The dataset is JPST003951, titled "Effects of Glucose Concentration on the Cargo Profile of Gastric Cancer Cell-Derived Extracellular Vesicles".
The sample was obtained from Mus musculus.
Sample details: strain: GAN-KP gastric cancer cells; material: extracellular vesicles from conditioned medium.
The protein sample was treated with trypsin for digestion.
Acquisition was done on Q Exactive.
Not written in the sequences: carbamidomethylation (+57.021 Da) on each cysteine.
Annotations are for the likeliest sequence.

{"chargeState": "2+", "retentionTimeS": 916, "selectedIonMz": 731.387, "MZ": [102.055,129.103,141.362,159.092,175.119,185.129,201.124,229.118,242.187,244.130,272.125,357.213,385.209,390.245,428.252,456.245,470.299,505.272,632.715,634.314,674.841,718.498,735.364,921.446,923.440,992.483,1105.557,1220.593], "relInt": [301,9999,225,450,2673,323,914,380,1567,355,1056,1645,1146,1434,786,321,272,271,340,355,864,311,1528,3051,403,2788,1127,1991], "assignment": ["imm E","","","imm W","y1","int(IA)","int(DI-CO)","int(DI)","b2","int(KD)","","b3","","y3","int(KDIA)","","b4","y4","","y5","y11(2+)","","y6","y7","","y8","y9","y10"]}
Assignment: IKDIAWTEDSKR (99%)
Backbone bonds with an ion: 10 of 11; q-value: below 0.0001; Protein's organism: Mus musculus; Residues the ladder does not order: S10-K11